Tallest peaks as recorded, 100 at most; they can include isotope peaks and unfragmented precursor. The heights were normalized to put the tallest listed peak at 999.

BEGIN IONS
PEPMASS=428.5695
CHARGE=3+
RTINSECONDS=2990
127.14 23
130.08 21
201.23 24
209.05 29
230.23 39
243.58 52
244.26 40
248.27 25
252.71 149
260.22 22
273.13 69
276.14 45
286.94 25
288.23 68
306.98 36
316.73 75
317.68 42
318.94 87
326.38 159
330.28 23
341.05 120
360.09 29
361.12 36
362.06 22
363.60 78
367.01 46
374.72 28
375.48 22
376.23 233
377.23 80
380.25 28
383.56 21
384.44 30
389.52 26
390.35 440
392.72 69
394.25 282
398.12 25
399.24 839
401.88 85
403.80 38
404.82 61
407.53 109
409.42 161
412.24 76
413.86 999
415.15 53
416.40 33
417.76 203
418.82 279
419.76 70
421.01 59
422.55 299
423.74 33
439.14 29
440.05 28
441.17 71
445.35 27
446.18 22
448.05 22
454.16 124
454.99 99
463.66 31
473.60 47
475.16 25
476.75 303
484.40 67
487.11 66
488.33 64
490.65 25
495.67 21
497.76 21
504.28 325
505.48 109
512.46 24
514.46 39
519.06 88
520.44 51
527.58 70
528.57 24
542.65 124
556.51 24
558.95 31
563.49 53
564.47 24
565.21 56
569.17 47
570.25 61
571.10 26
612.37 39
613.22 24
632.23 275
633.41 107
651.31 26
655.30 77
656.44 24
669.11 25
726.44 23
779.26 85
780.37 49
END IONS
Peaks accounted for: 376.23 y1, 377.23 y1 isotope, 390.35 b5²⁺, 417.76 y5-H2O²⁺, 422.55 prec-H2O³⁺, 632.23 b4, 633.41 b4 isotope, 779.26 b5, 780.37 b5 isotope
Likeliest peptide: (tmt)-SDTVM(ox)EK(tmt)
Certainty: medium
Also possible: nothing close
Precursor neutral mass: 1282.687 Da

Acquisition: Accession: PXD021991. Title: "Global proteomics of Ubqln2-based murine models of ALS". The study's record names Homo sapiens and Mus musculus. Conditions of this sample: material: hippocampus; tmt channels: Ubqln2 knockout and wild type littermates mixed; method: TMT10-plex SPS-MS3, Orbitrap Fusion; fraction: 1. Cleaved with trypsin. Tandem mass spectra were obtained by CID. Fragment masses are of low resolution, good to about 0.5 m/z.